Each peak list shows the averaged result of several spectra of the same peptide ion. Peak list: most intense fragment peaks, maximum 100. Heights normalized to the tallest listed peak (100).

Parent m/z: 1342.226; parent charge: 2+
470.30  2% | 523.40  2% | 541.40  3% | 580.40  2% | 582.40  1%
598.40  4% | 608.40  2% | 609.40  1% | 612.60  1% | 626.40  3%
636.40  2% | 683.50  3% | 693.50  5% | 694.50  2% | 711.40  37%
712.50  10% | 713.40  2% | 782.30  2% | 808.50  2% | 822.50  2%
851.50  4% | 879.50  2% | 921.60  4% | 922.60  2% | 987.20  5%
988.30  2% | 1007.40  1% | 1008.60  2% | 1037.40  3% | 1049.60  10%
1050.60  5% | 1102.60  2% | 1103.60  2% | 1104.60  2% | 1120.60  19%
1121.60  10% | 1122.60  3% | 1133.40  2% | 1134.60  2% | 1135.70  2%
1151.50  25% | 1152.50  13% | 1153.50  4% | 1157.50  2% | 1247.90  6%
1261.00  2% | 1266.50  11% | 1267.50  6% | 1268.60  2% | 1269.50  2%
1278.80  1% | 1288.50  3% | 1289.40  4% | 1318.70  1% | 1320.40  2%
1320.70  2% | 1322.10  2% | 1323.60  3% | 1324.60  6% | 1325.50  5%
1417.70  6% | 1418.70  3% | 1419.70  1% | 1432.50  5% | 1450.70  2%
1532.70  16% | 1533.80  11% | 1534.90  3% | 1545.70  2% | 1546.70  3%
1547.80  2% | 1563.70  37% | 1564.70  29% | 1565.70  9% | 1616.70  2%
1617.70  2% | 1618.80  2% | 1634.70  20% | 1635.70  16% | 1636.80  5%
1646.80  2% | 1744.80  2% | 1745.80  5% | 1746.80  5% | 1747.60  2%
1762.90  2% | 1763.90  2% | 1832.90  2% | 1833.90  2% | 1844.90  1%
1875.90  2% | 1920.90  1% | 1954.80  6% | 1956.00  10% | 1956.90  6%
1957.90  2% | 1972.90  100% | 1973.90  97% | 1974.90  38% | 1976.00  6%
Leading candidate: LKEVAGIPLQAPTVDNWSQIQTFK
How sure: very strong
Monoisotopic mass: 2682.4381 Da
Matched intensity: 75%
Residues whose order the peaks leave open: L1-G6, P8-L9, P12-T13, S18-K24
Identified fragments:
- 1972.90: y17
- 1973.90: y17 iso1
- 1563.70: y13
- 711.40: b7
- 1564.70: y13 iso1
- 1151.50: y9
- 1634.70: y14
- 1120.60: b11
- 1532.70: b15
- 1635.70: y14 iso1
- 1152.50: y9 iso1
- 1533.80: b15 iso1
- 1266.50: y10
- 712.50: b7 iso1
- 1956.00: y17-NH3
- 1049.60: b10
- 1121.60: b11 iso1
- 1956.90: y17-NH3 iso1
- 1267.50: y10 iso1
- 1417.70: b14
- 1745.80: y15-NH3
- 1746.80: y15-NH3 iso1
- 1050.60: b10 iso1
- 598.40: b6
- 851.50: y7
- 921.60: b9
- 1418.70: b14 iso1
- 1546.70: y13-NH3
- 683.50: a7
- 1037.40: y8
- 1832.90: b17
- 1545.70: y13-H2O
- 1103.60: b11-NH3
- 1744.80: y15-H2O
- 1547.80: y13-NH3 iso1
- 1762.90: y15
- 1763.90: y15 iso1
- 922.60: b9 iso1
- 1833.90: b17 iso1
- 1104.60: b11-NH3 iso1
- 1646.80: b16
- 1318.70: b13

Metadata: Material from Rattus norvegicus was analysed. Fragmentation: CID. MS2 resolution: low (0.5 m/z tolerance).